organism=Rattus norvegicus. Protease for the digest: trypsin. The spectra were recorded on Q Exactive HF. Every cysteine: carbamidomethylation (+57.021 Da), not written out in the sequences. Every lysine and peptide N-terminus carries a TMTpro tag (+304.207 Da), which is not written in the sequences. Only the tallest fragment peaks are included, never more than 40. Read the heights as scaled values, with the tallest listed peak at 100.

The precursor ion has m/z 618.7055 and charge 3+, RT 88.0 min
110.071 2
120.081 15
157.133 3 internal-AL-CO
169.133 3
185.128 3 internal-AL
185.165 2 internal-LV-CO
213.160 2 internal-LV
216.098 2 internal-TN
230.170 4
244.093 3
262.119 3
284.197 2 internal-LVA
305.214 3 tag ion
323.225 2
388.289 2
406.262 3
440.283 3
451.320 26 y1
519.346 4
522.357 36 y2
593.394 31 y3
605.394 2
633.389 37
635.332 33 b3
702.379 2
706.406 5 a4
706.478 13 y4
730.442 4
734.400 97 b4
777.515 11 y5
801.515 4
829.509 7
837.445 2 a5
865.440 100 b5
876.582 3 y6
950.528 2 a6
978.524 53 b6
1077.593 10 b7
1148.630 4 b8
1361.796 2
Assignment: DTNVMLVALAAK
Confidence: 98%
Modified residues: only the fixed ones
Formula: C70[13C]14H146N16[15N]4O23S
Calculated mass: 1853.0942 Da
Precursor error: +0.3 ppm
Taxon: Rattus norvegicus